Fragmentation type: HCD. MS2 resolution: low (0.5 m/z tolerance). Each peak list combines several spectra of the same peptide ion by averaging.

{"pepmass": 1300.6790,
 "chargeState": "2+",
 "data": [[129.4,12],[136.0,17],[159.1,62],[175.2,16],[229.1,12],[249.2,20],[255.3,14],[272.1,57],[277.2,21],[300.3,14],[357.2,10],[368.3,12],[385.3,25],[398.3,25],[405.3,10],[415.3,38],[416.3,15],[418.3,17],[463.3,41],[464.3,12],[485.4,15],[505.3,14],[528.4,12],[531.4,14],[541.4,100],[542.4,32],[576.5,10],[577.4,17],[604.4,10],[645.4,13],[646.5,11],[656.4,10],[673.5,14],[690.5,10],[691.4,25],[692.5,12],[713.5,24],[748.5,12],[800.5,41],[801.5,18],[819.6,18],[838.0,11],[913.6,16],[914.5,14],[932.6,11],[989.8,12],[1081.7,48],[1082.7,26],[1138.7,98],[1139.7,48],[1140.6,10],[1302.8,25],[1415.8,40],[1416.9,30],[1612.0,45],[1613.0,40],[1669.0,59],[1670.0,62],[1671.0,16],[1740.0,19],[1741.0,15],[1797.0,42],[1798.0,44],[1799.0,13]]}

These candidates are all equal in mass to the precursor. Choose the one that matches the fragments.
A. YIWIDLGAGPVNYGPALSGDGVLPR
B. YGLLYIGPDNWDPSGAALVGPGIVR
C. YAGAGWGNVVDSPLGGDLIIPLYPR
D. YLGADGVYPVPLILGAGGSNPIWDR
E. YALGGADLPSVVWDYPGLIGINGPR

Answer: A (YIWIDLGAGPVNYGPALSGDGVLPR).

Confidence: firm
Fragment annotation: 159.1 immonium W, 175.2 y(1), 249.2 a(2), 255.3 y(2)-NH3, 272.1 y(2), 277.2 b(2), 368.3 y(3)-NH3, 385.3 y(3), 463.3 b(3), 464.3 b(3) isotope, 541.4 y(5), 542.4 y(5) isotope, 576.5 b(4), 656.4 y(6), 673.5 b(5)-H2O, 691.4 b(5), 692.5 b(5) isotope, 713.5 y(7), 800.5 y(8), 801.5 y(8) isotope, 913.6 y(9), 932.6 b(8), 989.8 b(9), 1081.7 y(11), 1082.7 y(11) isotope, 1138.7 y(12), 1139.7 y(12) isotope, 1415.8 y(14), 1416.9 y(14) isotope, 1612.0 y(16), 1613.0 y(16) isotope, 1669.0 y(17), 1670.0 y(17) isotope, 1740.0 y(18), 1741.0 y(18) isotope, 1797.0 y(19), 1798.0 y(19) isotope